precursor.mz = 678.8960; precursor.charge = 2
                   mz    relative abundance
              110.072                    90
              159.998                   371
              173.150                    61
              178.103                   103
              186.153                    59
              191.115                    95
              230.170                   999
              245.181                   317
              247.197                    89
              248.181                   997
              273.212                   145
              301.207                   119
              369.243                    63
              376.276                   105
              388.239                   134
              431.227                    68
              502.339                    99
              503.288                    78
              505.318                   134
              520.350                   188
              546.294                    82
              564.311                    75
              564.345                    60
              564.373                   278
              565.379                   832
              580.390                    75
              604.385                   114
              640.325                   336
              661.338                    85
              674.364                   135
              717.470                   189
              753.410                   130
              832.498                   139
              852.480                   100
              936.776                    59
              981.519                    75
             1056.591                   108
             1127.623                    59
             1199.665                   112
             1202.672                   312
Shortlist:
1. (+229.16)-ASHDLVEK(+229.16), secure, 99%
Modified residues: a TMT 6/10/11-plex tag on the N-terminus and a TMT 6/10/11-plex tag on K8 | Calculated monoisotopic mass: 1355.7815 Da | Precursor error: -3.0 ppm | Explained intensity: 38% | Cleavages seen: 7 of 7 | Residues whose order the peaks leave open: none
Ions assigned: 110.072 [Imm-H], 230.170 [cleaved tag], 273.212 [a1], 301.207 [b1], 376.276 [y1], 388.239 [b2], 505.318 [y2], 604.385 [y3], 640.325 [b4], 717.470 [y4], 753.410 [b5], 832.498 [y5], 852.480 [b6], 981.519 [b7], 1056.591 [y7]

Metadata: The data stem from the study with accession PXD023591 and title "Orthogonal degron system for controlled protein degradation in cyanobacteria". The sample originates from Synechococcus elongatus PCC 7942 = FACHB-805. Proteolysis: trypsin.